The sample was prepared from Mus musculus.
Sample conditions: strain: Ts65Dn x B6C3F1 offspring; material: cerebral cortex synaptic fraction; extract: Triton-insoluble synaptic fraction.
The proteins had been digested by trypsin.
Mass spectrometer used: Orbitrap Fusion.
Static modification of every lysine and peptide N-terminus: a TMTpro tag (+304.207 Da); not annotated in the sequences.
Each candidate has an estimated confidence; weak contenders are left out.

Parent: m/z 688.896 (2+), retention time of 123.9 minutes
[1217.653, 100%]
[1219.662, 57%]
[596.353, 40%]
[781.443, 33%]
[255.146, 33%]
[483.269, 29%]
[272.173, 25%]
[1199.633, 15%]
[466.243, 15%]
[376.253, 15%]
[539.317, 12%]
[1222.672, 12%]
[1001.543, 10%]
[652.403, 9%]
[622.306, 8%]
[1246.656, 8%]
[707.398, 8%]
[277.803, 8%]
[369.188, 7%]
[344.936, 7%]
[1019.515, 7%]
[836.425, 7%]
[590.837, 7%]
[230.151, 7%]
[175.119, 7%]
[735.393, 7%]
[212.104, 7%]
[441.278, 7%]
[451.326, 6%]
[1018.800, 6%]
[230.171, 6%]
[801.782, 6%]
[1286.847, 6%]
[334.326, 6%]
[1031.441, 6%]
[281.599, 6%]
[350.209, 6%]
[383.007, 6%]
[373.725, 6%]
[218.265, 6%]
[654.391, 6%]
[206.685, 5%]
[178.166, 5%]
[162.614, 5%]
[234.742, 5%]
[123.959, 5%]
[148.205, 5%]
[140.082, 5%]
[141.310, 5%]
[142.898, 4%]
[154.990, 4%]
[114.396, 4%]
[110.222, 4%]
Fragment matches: 175.119 [y1], 272.173 [y2], 483.269 [y4], 596.353 [y5], 1001.543 [y8], 376.253 [b1], 539.317 [b2], 652.403 [b3], 781.443 [b4], 255.146 [y2-17], 369.188 [y3-17], 466.243 [y4-17]
Suggested sequence: AYLEIPNPR - near certain, 99%
Modifications: only the fixed ones; Theoretical neutral mass: 1375.7784 Da; Matched intensity: 37%; Protein's organism: Mus musculus; Neutral mass: 1375.777 Da; Order not fixed by the main ion series: P6-N7